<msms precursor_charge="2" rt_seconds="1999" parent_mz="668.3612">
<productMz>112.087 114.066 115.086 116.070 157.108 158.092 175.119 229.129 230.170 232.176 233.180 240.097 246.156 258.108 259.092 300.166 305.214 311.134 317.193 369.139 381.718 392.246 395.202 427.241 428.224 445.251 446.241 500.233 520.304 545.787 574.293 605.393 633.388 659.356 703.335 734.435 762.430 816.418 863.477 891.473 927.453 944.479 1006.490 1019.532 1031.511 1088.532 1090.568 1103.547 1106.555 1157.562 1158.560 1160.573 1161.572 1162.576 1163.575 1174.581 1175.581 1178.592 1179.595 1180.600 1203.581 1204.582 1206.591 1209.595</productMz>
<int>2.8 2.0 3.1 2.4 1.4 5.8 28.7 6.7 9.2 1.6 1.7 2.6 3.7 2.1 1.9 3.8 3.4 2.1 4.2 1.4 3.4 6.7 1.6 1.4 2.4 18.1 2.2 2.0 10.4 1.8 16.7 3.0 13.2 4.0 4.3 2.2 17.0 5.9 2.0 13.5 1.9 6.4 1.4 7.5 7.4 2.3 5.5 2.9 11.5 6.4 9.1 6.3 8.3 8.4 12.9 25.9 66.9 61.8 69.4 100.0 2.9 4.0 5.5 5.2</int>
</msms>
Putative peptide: [+304.2071]-SQLEEQAAR, 0.99
Mods: a TMTpro tag on the N-terminus; Calculated monoisotopic mass: 1334.7115 Da; Precursor mass error: -2.7 ppm; Intensity explained: 31%; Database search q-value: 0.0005; Precursor neutral mass: 1334.708 Da; Residues the ladder does not order: none
Matched peaks: immonium R-NH3 (112.09), y1-H2O (157.11), y1-NH3 (158.09), y1 (175.12), y2-NH3 (229.13), y2 (246.16), y3-NH3 (300.17), cleaved tag (305.21), y3 (317.19), b1 (392.25), y4-H2O (427.24), y4-NH3 (428.22), y4 (445.25), internal QLEE (500.23), b2 (520.30), y5 (574.29), a3 (605.39), b3 (633.39), parent-H2O++ (659.36), y6 (703.34), a4 (734.44), b4 (762.43), y7 (816.42), a5 (863.48), b5 (891.47), y8-NH3 (927.45), y8 (944.48), b6 (1019.53), b7 (1090.57)

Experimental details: The origin of the sample is Homo sapiens. Cleavage enzyme: trypsin. Mass spectrometer: Orbitrap Exploris 480. Fragmentation method: HCD.